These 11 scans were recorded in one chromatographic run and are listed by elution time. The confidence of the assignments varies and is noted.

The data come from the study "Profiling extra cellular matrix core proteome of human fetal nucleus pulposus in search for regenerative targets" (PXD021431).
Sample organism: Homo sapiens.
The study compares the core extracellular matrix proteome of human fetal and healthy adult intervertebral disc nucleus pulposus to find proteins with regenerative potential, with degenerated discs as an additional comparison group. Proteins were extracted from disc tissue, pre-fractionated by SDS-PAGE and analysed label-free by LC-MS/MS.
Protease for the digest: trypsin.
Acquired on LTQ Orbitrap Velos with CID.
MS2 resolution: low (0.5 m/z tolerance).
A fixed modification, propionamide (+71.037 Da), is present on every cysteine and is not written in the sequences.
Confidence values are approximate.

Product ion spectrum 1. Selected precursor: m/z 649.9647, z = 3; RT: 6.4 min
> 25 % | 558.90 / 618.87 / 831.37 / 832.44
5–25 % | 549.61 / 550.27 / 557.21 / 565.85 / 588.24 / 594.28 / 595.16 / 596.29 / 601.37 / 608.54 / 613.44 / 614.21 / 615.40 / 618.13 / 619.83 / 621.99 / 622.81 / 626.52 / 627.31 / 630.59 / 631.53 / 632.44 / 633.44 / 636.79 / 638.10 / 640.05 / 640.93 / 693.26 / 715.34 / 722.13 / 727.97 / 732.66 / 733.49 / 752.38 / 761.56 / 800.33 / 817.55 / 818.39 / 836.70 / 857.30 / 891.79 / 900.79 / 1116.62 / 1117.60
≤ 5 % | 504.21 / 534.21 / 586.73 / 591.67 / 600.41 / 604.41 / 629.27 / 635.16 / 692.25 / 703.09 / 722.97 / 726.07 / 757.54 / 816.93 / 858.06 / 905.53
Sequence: KDN[Deamidated]CVTVPNSGQEDVDR - 0.75 or KDNCVTVPN[Deamidated]SGQEDVDR - 0.15
Matched peaks, taking the likeliest candidate: 504.21 y4; 558.90 y10++; 565.85 b10++; 608.54 y11++; 633.44 y5; 733.49 b6; 761.56 y6; 832.44 b7; 905.53 y8; 1116.62 y10; 1117.60 y10 13C

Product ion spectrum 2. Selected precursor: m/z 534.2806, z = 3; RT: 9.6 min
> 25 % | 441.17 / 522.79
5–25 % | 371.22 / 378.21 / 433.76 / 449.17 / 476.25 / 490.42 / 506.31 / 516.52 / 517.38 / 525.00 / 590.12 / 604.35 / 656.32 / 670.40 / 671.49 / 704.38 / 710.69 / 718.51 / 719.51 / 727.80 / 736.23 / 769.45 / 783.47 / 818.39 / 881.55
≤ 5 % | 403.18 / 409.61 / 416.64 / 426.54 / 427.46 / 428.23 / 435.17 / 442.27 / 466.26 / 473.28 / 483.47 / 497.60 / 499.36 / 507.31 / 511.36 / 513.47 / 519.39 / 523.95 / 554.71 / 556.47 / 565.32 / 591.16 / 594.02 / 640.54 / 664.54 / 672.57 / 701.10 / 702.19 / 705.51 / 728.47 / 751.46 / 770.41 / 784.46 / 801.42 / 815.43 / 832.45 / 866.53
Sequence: LEHLYLNNNSIE[Methyl]K - 0.70 or LE[Methyl]HLYLNNNSIEK - 0.15
Matched peaks, taking the likeliest candidate: 403.18 y3; 490.42 y4 or b8-H2O++; 604.35 y5; 718.51 y6; 727.80 b12++; 769.45 b6; 770.41 b6 13C; 832.45 y7

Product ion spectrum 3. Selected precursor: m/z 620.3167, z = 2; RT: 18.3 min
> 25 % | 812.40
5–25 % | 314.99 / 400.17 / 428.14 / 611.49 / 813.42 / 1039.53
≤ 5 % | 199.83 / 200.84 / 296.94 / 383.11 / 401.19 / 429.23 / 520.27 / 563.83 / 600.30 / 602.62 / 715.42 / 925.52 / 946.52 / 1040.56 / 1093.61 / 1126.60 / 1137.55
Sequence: ISNIPDE[Methyl]YFK - 0.85
Calculated mass: 1238.6183 Da
Matched peaks: 314.99 b3; 400.17 a4; 428.14 b4; 429.23 b4 13C; 600.30 y4; 611.49 precursor-H2O++; 812.40 y6; 813.42 y6 13C; 925.52 y7; 946.52 b8; 1039.53 y8; 1040.56 y8 13C; 1093.61 b9; 1126.60 y9

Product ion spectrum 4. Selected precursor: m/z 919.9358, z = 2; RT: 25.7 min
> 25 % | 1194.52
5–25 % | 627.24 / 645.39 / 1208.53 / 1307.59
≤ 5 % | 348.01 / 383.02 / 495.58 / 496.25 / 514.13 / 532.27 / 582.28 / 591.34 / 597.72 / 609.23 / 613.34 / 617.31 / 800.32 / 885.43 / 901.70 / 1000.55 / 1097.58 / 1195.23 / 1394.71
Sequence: ISE[Methyl]TSLPPDMYECLR - 0.85
Calculated mass: 1837.8590 Da
Matched peaks: 532.27 b5; 591.34 y4; 597.72 y9++; 627.24 b6-H2O; 645.39 b6; 885.43 y6; 1000.55 y7; 1097.58 y8; 1194.52 y9; 1307.59 y10; 1394.71 y11

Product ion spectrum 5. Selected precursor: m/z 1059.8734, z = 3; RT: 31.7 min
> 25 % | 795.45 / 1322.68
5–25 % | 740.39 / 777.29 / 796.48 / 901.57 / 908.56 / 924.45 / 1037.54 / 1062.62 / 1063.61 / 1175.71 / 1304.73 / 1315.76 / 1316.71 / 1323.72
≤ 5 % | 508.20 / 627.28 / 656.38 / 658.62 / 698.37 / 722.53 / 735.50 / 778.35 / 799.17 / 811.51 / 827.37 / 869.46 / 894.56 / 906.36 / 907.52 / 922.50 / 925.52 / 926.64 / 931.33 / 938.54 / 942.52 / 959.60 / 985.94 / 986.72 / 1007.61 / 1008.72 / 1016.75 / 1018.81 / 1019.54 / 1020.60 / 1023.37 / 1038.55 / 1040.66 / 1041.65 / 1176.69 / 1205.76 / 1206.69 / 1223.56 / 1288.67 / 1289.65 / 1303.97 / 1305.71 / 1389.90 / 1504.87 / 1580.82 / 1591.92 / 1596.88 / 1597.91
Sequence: VNSAYQDKVSLPN[Deamidated]YPAIPSDATLEVQSLR isolated at M+1 - 0.50
Matched peaks: 799.17 y15++; 906.36 b8; 907.52 b8 13C; 1205.76 b11; 1315.76 y12; 1316.71 y12 13C; 1580.82 b14; 1596.88 y15; 1597.91 y15 13C

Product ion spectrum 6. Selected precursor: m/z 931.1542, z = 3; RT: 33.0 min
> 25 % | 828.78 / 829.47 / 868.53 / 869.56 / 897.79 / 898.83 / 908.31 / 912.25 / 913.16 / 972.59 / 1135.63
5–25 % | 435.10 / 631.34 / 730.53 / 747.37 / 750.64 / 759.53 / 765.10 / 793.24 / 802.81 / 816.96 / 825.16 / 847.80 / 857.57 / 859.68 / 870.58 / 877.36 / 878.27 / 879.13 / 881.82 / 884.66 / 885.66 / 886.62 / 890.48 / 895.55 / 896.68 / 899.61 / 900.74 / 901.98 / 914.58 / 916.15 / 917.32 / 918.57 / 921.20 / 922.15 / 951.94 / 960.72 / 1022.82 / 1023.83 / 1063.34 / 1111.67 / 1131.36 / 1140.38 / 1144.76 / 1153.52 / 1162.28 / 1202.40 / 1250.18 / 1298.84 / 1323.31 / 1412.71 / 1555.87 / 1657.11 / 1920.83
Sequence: LKNIPTVNE[Methyl]NLENYYLEVNQLEK - 0.45 or LKNIPTVNENLE[Methyl]NYYLEVNQLEK - 0.40
Matched peaks, taking the likeliest candidate: 631.34 y5; 730.53 y6; 747.37 b13++; 828.78 b14++; 859.68 y7; 972.59 y8; 1063.34 y17++; 1135.63 y9; 1162.28 y19++; 1202.40 b20++; 1298.84 y10; 1323.31 b22++; 1412.71 y11

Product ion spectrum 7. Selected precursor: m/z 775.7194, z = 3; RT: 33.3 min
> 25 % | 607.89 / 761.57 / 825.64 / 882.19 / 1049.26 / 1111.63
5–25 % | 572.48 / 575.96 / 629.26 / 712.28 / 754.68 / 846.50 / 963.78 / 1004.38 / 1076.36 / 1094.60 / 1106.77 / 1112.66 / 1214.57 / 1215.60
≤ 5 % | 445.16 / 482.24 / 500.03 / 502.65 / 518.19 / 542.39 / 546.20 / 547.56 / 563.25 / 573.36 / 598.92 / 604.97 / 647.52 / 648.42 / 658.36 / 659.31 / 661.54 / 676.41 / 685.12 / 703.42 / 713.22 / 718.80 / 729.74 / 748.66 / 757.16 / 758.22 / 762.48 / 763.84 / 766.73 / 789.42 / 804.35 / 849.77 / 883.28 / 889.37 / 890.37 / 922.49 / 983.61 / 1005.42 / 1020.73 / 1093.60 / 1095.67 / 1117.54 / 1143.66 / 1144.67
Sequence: LDGNYLKPPIPLDLM[Oxidation]MCFR isolated at M+2 - 0.20 or LDGNYLKPPIPLDLMM[Oxidation]CFR isolated at M+2 - 0.15
Matched peaks, taking the likeliest candidate: 563.25 b5; 604.97 b11++; 659.31 b6-NH3; 661.54 b12++; 676.41 b6; 712.28 y11++; 804.35 b7; 1111.63 b10; 1112.66 b10 13C

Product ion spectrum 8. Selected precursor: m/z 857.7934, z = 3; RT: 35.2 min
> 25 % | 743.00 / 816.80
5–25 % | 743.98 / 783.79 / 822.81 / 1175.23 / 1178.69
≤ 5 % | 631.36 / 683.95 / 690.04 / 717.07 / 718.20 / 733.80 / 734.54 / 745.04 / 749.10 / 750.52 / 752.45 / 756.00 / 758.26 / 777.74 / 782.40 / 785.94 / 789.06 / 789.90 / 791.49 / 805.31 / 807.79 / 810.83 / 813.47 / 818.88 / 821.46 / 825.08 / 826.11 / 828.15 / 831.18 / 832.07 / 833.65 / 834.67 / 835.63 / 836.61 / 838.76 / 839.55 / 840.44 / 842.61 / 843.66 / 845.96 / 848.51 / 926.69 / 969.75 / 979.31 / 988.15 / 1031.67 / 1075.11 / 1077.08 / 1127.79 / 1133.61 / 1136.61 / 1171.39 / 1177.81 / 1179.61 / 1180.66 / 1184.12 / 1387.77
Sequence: VVTPLSPPTNLHLEANPDTGVLTVS - 0.90
Calculated mass: 2570.3592 Da
Specificity: one end was not made by the enzyme
Matched peaks: 783.79 y15++; 842.61 b16++; 1077.08 b21++; 1133.61 b22++; 1184.12 b23++

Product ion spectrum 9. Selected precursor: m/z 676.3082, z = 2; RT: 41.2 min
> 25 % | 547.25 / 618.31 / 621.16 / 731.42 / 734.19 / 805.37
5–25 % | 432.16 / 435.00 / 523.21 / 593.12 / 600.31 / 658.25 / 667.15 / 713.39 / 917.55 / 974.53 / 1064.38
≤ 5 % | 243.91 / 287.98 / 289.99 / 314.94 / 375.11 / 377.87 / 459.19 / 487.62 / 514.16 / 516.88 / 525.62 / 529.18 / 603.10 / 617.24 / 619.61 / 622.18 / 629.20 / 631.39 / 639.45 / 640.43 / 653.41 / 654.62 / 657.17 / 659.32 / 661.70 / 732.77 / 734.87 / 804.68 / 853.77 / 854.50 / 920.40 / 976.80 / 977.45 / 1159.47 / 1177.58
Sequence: AQYEELAEQN[Deamidated]R - 0.85 or AQYEELAEQ[Deamidated]NR - 0.10
Calculated mass: 1350.6052 Da
Matched peaks, taking the likeliest candidate: 529.18 y4-H2O; 547.25 y4; 600.31 y5-H2O; 618.31 y5; 621.16 b5; 622.18 b5 13C; 667.15 precursor-H2O++; 713.39 y6-H2O; 731.42 y6; 734.19 b6; 805.37 b7; 1159.47 b10-H2O

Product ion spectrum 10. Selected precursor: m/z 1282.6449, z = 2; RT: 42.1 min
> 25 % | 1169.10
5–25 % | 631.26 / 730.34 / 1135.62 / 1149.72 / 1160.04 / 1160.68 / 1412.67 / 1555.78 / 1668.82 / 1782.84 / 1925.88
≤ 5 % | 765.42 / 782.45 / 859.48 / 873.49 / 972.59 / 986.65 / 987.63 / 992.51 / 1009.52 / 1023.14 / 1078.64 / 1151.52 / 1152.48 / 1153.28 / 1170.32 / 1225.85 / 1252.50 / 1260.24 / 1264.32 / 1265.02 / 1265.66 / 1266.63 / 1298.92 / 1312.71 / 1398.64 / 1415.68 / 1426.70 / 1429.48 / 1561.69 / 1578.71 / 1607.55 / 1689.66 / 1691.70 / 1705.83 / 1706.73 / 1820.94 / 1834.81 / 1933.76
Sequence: NIPTVNE[Methyl]NLENYYLE[Methyl]VNQLEK - 0.90
Calculated mass: 2563.2806 Da
Matched peaks: 631.26 y5; 730.34 y6; 873.49 y7; 986.65 y8; 987.63 y8 13C; 992.51 b9-NH3; 1009.52 b9; 1149.72 y9; 1160.04 y19-H2O++; 1169.10 y19++; 1312.71 y10; 1415.68 b12; 1426.70 y11; 1555.78 y12; 1578.71 b13; 1668.82 y13; 1782.84 y14; 1834.81 b15; 1925.88 y15

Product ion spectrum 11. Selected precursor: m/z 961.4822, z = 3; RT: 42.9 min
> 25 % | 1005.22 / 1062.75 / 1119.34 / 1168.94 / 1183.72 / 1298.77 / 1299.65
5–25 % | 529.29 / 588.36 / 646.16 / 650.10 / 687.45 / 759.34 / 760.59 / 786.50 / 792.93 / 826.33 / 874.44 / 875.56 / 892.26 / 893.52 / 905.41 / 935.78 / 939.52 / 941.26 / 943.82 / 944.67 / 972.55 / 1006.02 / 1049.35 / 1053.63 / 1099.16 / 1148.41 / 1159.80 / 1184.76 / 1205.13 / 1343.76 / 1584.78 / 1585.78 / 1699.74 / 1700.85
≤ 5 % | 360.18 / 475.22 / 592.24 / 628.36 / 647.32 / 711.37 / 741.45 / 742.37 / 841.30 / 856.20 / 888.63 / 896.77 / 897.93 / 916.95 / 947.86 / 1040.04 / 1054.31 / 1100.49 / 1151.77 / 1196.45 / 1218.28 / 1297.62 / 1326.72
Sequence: AFQTVVLDPEGDAQIDPNWVVLN[Deamidated]QGR - 0.80 or AFQTVVLDPEGDAQIDPNWVVLNQ[Deamidated]GR - 0.15
Matched peaks, taking the likeliest candidate: 360.18 y3; 475.22 y4; 529.29 b5-H2O; 588.36 y5; 628.36 b6-H2O; 650.10 y11++; 687.45 y6; 741.45 b7-H2O; 742.37 b7-NH3; 759.34 b7; 786.50 y7; 792.93 b15++; 874.44 b8; 875.56 b8 13C; 892.26 y16++; 972.55 y8; 1005.22 y18++; 1040.04 b19-H2O++; 1049.35 b19++; 1053.63 y19-H2O++; 1062.75 y19++; 1100.49 b10; 1119.34 y20++; 1148.41 b21++; 1159.80 y21-H2O++; 1168.94 y21++; 1183.72 y10; 1184.76 y10 13C; 1218.28 y22++; 1298.77 y11; 1299.65 y11 13C; 1343.76 b13; 1584.78 b15; 1585.78 b15 13C; 1699.74 b16; 1700.85 b16 13C